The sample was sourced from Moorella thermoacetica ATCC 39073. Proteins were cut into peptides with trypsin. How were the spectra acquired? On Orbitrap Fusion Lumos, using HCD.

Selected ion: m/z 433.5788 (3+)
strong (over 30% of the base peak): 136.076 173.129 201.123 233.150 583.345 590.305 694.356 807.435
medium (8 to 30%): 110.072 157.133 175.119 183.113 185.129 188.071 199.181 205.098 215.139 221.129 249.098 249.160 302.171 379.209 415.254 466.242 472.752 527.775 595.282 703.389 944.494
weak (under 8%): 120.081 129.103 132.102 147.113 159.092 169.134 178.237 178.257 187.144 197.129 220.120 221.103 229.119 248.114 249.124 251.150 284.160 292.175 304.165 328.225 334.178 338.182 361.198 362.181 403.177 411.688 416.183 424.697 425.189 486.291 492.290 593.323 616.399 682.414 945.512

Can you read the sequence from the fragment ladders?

The neutral mass calculated from the precursor m/z 433.5788 and charge 3+ is 1297.715 Da.

y series, reading in from the C-terminus, initial value water plus a proton (19.018):
y1 175.119: +156.101 = R
y2 338.182: +163.063 = Y
y3 466.242: +128.060 = Q
y4 595.282: +129.040 = E
y5 694.356: +99.074 = V
y6 807.435: +113.079 = L/I
y7 944.494: +137.059 = H
The whole peptide (MH+) lies 354.23 above the last y ion, matching a stretch of undetermined residues

These singly charged ions give only part of the sequence: <gap 354.23>HLVEQYR. Mass does not tell L from I, so L stands for either.

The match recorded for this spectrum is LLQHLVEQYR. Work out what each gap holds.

LLQ weighs 354.227, for the gap of 354.23.
Peptide mass: 1297.714 Da (calculated).

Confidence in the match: very high
Interpreted peaks:
mz,ion
175.119,y1
338.182,y2
466.242,y3
595.282,y4
694.356,y5
807.435,y6
944.494,y7
472.752,y7++
593.323,y9++
492.290,b4
527.775,y8-H2O++
199.181,a2
379.209,int(LQH)
110.072,immonium H
136.076,immonium Y